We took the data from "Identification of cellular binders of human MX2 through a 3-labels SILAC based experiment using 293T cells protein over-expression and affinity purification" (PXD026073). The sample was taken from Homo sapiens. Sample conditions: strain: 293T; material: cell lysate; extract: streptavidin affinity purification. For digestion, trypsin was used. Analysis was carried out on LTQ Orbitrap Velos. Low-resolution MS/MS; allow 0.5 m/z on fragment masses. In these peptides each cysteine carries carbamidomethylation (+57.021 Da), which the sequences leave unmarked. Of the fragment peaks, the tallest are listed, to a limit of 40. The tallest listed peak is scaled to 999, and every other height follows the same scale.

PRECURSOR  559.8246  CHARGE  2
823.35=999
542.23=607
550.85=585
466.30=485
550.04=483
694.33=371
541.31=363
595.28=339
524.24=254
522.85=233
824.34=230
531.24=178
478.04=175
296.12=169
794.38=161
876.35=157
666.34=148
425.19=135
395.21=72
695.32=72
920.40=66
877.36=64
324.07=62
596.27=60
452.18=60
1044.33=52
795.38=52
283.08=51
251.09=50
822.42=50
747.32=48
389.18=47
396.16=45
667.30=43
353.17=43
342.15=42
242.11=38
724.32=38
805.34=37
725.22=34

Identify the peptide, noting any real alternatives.
YK[+4.0251]EVAELTR[+6.0201]
Probability correct: 99%

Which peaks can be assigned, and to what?
y(3) 395.21, y(5) 595.28, y(6) 694.33, y(7) 823.35, y(8) 2+ 478.04, b(2) 296.12, b(3) 425.19, b(6) 724.32, y(7)-H2O 805.34, b(8)-H2O 920.40, y(4) or b(4) 524.24, parent-H2O 2+ 550.85, y(5) isotope 596.27, y(6) isotope 695.32, y(7) isotope 824.34

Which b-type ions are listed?
b2, b3 and b6.

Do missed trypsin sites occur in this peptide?
None were missed.

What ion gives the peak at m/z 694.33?
The peak at m/z 694.33 is the ion y(6), which here means the last 6 residues (VAELTR), charge 1+.

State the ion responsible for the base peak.
The peak at m/z 823.35 comes from y(7), that is, the last 7 residues (EVAELTR), charge 1+.